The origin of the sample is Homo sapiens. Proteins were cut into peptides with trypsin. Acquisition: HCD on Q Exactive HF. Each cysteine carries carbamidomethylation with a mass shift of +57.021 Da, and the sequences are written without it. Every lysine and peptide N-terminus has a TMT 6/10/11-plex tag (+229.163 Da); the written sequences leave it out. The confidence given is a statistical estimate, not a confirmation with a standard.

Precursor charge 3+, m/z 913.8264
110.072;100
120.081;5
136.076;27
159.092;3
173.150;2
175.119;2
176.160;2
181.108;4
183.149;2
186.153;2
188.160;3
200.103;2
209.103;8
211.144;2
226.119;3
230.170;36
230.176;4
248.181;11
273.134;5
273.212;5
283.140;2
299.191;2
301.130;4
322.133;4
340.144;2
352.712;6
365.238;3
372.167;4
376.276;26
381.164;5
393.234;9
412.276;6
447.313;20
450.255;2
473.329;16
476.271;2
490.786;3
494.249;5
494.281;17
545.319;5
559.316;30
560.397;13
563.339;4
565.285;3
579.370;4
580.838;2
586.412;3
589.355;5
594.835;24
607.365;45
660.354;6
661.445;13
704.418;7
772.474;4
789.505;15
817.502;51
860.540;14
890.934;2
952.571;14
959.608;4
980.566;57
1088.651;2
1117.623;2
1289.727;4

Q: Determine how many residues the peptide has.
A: Its length is 21 residues.

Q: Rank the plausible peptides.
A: YTLPLYHAMMGGSEVAQTLAK - 0.99

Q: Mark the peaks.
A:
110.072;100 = immonium H
120.081;5 = unknown
136.076;27 = immonium Y
159.092;3 = unknown
173.150;2 = unknown
175.119;2 = unknown
176.160;2 = unknown
181.108;4 = int HA-CO
183.149;2 = int LP-CO
186.153;2 = unknown
188.160;3 = unknown
200.103;2 = int AQ
209.103;8 = int HA
211.144;2 = int LP
226.119;3 = unknown
230.170;36 = whole tag
230.176;4 = unknown
248.181;11 = unknown
273.134;5 = int YH-CO
273.212;5 = unknown
283.140;2 = unknown
299.191;2 = unknown
301.130;4 = int YH
322.133;4 = unknown
340.144;2 = int HAM
352.712;6 = unknown
365.238;3 = a1
372.167;4 = int YHA
376.276;26 = y1
381.164;5 = unknown
393.234;9 = b1
412.276;6 = unknown
447.313;20 = y2
450.255;2 = unknown
473.329;16 = unknown
476.271;2 = b2-H2O
490.786;3 = unknown
494.249;5 = unknown
494.281;17 = b2
545.319;5 = unknown
559.316;30 = b7^2
560.397;13 = y3
563.339;4 = unknown
565.285;3 = unknown
579.370;4 = a3
580.838;2 = unknown
586.412;3 = unknown
589.355;5 = b3-H2O
594.835;24 = b8^2
607.365;45 = b3
660.354;6 = b9^2
661.445;13 = y4
704.418;7 = b4
772.474;4 = y5-NH3
789.505;15 = y5
817.502;51 = b5
860.540;14 = y6
890.934;2 = b14^2
952.571;14 = a6
959.608;4 = y7
980.566;57 = b6
1088.651;2 = y8
1117.623;2 = b7
1289.727;4 = y11

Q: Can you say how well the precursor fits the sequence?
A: The m/z should be 913.8253 in theory, so the error is +1.2 ppm.

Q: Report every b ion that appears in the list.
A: b1, b2, b3, b4, b5, b6, b7, b8, b9 and b14.

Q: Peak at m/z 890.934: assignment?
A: At m/z 890.934: b14^2, corresponding to the first 14 residues (YTLPLYHAMMGGSE), charge 2+.

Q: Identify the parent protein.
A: Aminopeptidase B (RNPEP, Q9H4A4), residues 603 to 623.